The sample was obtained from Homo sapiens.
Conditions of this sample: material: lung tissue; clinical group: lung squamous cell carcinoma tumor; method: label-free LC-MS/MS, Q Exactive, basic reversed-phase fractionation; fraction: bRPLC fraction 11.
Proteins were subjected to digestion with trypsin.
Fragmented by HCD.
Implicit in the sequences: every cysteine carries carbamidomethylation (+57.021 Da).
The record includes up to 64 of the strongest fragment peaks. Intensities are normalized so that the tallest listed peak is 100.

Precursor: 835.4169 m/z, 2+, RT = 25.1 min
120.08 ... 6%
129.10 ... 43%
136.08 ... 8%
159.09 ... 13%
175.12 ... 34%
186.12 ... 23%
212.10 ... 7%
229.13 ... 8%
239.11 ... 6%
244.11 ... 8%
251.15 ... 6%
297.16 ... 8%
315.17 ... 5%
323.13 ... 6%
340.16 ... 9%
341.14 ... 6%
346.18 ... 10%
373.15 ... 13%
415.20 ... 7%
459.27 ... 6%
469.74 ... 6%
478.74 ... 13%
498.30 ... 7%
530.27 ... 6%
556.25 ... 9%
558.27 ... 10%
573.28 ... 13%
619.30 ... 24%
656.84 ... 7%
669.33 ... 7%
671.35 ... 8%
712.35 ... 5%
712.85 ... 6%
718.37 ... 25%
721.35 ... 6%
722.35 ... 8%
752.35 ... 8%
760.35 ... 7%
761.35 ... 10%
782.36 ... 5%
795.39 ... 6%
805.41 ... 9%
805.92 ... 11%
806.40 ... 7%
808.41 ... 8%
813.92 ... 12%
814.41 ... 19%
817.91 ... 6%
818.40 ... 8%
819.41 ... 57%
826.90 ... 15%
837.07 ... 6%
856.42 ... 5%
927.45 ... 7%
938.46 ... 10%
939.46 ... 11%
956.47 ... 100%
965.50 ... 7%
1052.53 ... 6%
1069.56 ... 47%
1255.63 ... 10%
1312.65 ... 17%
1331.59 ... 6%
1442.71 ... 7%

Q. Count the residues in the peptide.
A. It contains 14 residues.

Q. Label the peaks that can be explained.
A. 159.09: W immonium | 175.12: y(1) | 212.10: b(2)-NH3 | 229.13: b(2) | 239.11: int HT | 244.11: int GW | 251.15: int IH | 297.16: int KEG-H2O | 315.17: int KEG | 340.16: b(3)-H2O | 341.14: b(3)-NH3 | 346.18: y(3) | 373.15: int EGW | 415.20: b(4) | 459.27: y(4) | 469.74: y(8)-H2O^2+ | 478.74: y(8)^2+ | 619.30: y(5) | 656.84: y(11)^2+ | 712.35: y(12)-H2O^2+ | 712.85: y(12)-NH3^2+ | 718.37: y(6) | 721.35: y(12)^2+ | 819.41: y(7) | 826.90: parent-NH3^2+ | 938.46: y(8)-H2O | 956.47: y(8) | 1052.53: y(9)-NH3 | 1069.56: y(9) | 1255.63: y(10) | 1312.65: y(11)

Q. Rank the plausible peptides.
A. [Carbamyl]-GKEGWIHTVCINGR
Certainty: very strong
Next best: none in contention